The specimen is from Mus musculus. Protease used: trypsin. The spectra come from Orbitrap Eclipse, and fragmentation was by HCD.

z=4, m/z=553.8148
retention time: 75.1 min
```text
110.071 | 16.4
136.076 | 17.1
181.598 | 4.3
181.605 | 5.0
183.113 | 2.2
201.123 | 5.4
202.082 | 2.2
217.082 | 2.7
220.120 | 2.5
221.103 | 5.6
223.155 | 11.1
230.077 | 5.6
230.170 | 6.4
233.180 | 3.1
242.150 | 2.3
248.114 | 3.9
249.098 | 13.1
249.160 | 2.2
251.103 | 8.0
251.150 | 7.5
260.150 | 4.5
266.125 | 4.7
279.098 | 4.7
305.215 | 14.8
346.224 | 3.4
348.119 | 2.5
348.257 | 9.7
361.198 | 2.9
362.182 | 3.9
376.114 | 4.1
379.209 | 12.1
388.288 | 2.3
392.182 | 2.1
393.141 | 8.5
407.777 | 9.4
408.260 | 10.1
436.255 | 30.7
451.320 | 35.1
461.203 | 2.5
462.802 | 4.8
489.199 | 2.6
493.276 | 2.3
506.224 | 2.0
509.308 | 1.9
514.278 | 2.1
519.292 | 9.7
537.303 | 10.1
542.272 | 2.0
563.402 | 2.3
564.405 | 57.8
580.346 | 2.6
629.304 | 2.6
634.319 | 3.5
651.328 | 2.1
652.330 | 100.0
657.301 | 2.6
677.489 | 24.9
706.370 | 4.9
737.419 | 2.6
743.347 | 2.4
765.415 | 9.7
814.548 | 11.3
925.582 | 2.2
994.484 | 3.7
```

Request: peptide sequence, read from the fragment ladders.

Precursor m/z 553.8148, charge 4+, neutral mass 2211.230 Da.

y-ion series, C-terminus onward, starting at 19.018 (water plus a proton):
y1 451.320: +432.302 = K(+304.21)
y2 564.405: +113.085 = L/I
y3 677.489: +113.084 = L/I
y4 814.548: +137.059 = H
From the end of the y ladder to the whole peptide (MH+): 1397.69 = a gap, left open

Starting from a proton (1.007), the b series reads from the N-terminus:
b1 436.255: +435.248 = M with the terminal +304.21
b2 537.303: +101.048 = T
b3 652.330: +115.027 = D
b4 765.415: +113.085 = L/I
b6 994.484: +229.069 = a gap that fits D + N (order open)

Across the two ladders, b 994.484 to the complement of y 814.548: 404.21 = a gap, left open

Result: [TMTpro]-MTDL(229.069 Da)(404.21 Da)HLLK[TMTpro], incomplete where a mass is shown. Leu and Ile weigh the same, so both are written L.

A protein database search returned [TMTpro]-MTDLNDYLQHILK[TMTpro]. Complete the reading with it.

ND accounts for the 229.069 gap (calc. 229.070).
YLQ accounts for the 404.21 gap (calc. 404.206).
Its calculated mass is 2211.222 Da, and the precursor gives 2211.230.

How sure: almost certain, 99%
Ions assigned: 110.071 -> immonium H | 136.076 -> immonium Y | 202.082 -> int. ND-CO | 217.082 -> int. TD | 223.155 -> int. HI-CO | 230.077 -> int. ND | 242.150 -> int. LQ | 251.103 -> int. DY-CO | 251.150 -> int. HI | 266.125 -> int. QH | 279.098 -> int. DY | 305.215 -> intact tag | 379.209 -> int. LQH | 392.182 -> int. DYL | 393.141 -> int. NDY | 407.777 -> y4²⁺ | 408.260 -> a1 | 436.255 -> b1 | 451.320 -> y1 | 506.224 -> int. LNDY | 509.308 -> a2 | 519.292 -> b2-H2O | 537.303 -> b2 | 542.272 -> int. YLQH | 564.405 -> y2 | 634.319 -> b3-H2O | 652.330 -> b3 | 677.489 -> y3 | 737.419 -> a4 | 765.415 -> b4 | 814.548 -> y4 | 925.582 -> y5-NH3 | 994.484 -> b6